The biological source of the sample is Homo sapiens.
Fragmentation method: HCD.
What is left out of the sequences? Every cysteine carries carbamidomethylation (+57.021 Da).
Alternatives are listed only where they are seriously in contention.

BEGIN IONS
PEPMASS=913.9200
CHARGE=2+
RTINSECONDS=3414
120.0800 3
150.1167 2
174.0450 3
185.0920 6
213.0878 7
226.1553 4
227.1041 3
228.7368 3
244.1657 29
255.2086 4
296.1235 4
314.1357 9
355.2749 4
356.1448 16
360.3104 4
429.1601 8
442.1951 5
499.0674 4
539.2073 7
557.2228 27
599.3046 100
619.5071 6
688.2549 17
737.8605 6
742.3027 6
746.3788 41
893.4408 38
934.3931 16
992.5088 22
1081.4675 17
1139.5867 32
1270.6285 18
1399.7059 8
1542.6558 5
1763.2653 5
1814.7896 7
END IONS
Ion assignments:
244.1657  y2+ +PK
599.3046  y5+ +PEE
746.3788  y6+ +F
893.4408  y7+ +F
992.5088  y8+ +V
1139.5867  y9+ +F
1270.6285  y10+ +M
213.0878  b2+ +DP
314.1357  b3+ +T
429.1601  b4+ +D
557.2228  b5+ +Q
688.2549  b6+ +M
934.3931  b8+ +FV
1081.4675  b9+ +F
226.1553  y2-H2O+
296.1235  b3-H2O+
539.2073  b5-H2O+
185.0920  a2+
227.1041  internal PE
356.1448  internal PEE
442.1951  internal PTDQ
120.0800  immonium F
Best match: DPTDQMFVFFPEEPK [confident]
Elemental formula: C85H119N17O26S; Theoretical neutral mass: 1825.8233 Da; Mass error: +1.2 ppm; Intensity explained: 86%; Bond coverage: 10 of 14; Protein: DNA-directed RNA polymerases I, II, and III subunit RPABC1 (POLR2E, P19388); Position in protein: 67-81; Organism: Homo sapiens; Observed mass: 1825.825 Da; Residues whose order the peaks leave open: D1-P2, P11-E13, P14-K15